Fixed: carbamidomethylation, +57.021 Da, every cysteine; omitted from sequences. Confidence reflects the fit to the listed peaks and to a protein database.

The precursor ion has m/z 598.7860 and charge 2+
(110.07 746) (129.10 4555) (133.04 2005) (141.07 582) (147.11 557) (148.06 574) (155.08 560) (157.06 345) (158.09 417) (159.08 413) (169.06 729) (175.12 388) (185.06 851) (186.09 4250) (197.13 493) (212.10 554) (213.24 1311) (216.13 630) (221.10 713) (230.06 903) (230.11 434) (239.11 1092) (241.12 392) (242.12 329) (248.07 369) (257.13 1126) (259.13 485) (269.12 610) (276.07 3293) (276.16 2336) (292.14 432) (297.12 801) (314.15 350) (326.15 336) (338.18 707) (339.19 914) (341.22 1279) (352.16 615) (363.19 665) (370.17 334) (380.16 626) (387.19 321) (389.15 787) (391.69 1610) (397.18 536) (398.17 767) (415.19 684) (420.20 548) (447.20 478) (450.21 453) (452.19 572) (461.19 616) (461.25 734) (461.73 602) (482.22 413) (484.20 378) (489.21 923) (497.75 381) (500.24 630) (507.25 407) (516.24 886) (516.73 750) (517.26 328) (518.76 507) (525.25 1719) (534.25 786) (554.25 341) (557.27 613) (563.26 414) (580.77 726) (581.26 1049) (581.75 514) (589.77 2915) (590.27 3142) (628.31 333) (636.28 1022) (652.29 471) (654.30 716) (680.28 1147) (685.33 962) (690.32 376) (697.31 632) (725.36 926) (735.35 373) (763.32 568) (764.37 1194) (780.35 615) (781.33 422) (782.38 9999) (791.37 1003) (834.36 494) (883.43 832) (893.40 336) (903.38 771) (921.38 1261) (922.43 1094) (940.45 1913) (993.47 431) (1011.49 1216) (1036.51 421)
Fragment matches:
- 147.11: y1 +K
- 363.19: y3 +TD
- 500.24: y4 +H
- 557.27: y5 +G
- 628.31: y6 +A
- 685.33: y7 +G
- 782.38: y8 +P
- 391.69: y8++
- 883.43: y9 +T
- 940.45: y10 +G
- 1011.49: y11 +A
- 563.26: y12++ +N
- 186.09: b2 +AN
- 257.13: b3 +A
- 314.15: b4 +G
- 415.19: b5 +T
- 129.10: y1-H2O
- 764.37: y8-H2O
- 922.43: y10-H2O
- 993.47: y11-H2O
- 169.06: b2-NH3
- 239.11: b3-H2O
- 297.12: b4-NH3
- 397.18: b5-H2O
- 398.17: b5-NH3
- 516.73: b12-H2O++
- 158.09: a2
- 590.27: precursor-NH3++
- 141.07: internal GT-H2O
- 155.08: internal PG
- 159.08: internal GT
- 212.10: internal AGT-H2O
- 230.11: internal AGT
- 420.20: internal PGAGH
- 110.07: immonium H
Likeliest peptide: ANAGTPGAGHTDK
Estimated probability: 99%
Calculated monoisotopic mass: 1195.5582 Da | Precursor error: -0.6 ppm | Matched intensity: 48% | Cleavages seen: 11 of 12 | Source protein: Pyridoxal-dependent decarboxylase domain-containing protein 1 (pdxdc1, Q66HY8) | Protein positions: 224-236 | Taxon: Danio rerio | Neutral mass: 1195.557 Da | Termini: one end was not made by the enzyme | Order taken from the database: T11-D12

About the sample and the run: Source organism: Danio rerio. Conditions of this sample: material: gastrointestinal tract. The protein sample was treated with trypsin for digestion. For these measurements the instrument was Q Exactive HF and fragmentation was done by HCD.